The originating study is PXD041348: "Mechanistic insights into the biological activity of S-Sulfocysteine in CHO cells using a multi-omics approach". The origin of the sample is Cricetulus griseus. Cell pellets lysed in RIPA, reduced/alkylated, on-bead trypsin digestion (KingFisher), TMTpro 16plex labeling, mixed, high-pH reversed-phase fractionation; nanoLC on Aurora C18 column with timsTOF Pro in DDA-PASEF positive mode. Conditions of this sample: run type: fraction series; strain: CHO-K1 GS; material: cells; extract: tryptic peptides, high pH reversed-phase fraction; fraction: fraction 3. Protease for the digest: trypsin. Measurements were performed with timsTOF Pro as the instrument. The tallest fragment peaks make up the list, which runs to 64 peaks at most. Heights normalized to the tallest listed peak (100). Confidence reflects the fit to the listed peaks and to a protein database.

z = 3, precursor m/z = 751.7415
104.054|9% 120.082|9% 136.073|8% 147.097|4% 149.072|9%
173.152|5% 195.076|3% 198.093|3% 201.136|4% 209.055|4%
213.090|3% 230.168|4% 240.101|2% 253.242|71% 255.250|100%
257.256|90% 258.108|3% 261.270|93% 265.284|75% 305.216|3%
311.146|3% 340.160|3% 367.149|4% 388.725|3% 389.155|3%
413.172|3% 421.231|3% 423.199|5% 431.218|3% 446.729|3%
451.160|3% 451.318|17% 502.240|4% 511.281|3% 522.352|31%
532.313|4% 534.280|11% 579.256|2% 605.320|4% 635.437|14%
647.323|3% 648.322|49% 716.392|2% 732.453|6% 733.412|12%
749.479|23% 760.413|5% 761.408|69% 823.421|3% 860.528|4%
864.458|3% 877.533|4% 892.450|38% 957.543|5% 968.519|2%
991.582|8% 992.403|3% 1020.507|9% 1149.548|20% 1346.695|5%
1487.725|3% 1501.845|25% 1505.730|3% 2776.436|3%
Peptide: [+304.2071]-GGDNLMQEINQNLAK[+304.2071] - 99%
Chemical formula: C83[13C]14H163N23[15N]4O31S; Monoisotopic mass: 2252.2080 Da; Backbone bonds with an ion: 12 of 14; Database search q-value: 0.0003; Protein: Monofunctional C1-tetrahydrofolate synthase, mitochondrial (Mthfd1l, G3GU10); Specificity: one end was not made by the enzyme; Stretches of unproven order: G1-D3
Fragment annotation:
104.054|9%(Imm-M) 120.082|9%(?) 136.073|8%(?) 147.097|4%(?) 149.072|9%(?)
173.152|5%(?) 195.076|3%(?) 198.093|3%(?) 201.136|4%(?) 209.055|4%(?)
213.090|3%(?) 230.168|4%(?) 240.101|2%(?) 253.242|71%(?) 255.250|100%(?)
257.256|90%(?) 258.108|3%(?) 261.270|93%(?) 265.284|75%(?) 305.216|3%(?)
311.146|3%(?) 340.160|3%(?) 367.149|4%(?) 388.725|3%(?) 389.155|3%(?)
413.172|3%(?) 421.231|3%(?) 423.199|5%(?) 431.218|3%(?) 446.729|3%(?)
451.160|3%(?) 451.318|17%(y1+) 502.240|4%(?) 511.281|3%(?) 522.352|31%(y2+)
532.313|4%(?) 534.280|11%(b3+) 579.256|2%(?) 605.320|4%(?) 635.437|14%(y3+)
647.323|3%(?) 648.322|49%(b4+) 716.392|2%(?) 732.453|6%(y4-NH3+) 733.412|12%(a5+)
749.479|23%(y4+) 760.413|5%(?) 761.408|69%(b5+) 823.421|3%(?) 860.528|4%(?)
864.458|3%(a6+) 877.533|4%(y5+) 892.450|38%(b6+) 957.543|5%(?) 968.519|2%(?)
991.582|8%(y6+) 992.403|3%(?) 1020.507|9%(b7+) 1149.548|20%(b8+) 1346.695|5%(?)
1487.725|3%(?) 1501.845|25%(?) 1505.730|3%(?) 2776.436|3%(?)